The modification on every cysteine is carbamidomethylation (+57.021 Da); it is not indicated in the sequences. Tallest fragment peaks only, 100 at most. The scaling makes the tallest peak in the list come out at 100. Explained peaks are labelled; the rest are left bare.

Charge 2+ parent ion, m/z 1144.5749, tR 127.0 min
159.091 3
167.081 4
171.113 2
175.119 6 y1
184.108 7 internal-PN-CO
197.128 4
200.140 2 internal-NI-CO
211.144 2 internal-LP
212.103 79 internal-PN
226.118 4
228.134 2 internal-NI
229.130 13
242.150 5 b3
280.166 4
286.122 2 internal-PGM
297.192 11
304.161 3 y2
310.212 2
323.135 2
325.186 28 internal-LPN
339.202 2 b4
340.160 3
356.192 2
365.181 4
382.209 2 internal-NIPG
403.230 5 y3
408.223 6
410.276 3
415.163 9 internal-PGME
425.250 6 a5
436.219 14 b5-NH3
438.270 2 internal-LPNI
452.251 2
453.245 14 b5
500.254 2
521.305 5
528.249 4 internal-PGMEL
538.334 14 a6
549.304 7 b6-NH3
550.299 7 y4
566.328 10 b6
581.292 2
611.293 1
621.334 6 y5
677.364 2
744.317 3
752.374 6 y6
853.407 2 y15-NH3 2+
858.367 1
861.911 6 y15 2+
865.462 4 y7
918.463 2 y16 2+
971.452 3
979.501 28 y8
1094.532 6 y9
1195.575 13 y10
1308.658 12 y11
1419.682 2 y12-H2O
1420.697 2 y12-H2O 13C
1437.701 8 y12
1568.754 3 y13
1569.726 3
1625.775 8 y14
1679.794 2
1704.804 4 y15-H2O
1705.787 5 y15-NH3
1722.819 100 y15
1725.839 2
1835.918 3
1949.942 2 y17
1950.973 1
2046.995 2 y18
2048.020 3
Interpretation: GALPNIPGMELTDNLMAFVER, 0.99
PTMs: none | Calculated monoisotopic mass: 2287.1341 Da | Error: +0.5 ppm | Bond coverage: 18 of 20 | Precursor neutral mass: 2287.135 Da

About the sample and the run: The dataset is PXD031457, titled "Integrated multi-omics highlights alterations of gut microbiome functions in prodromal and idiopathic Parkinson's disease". Sample conditions: organism: human gut metagenome; material: feces. Proteins were subjected to digestion with trypsin. The mass spectrometer used for acquisition was Q Exactive HF.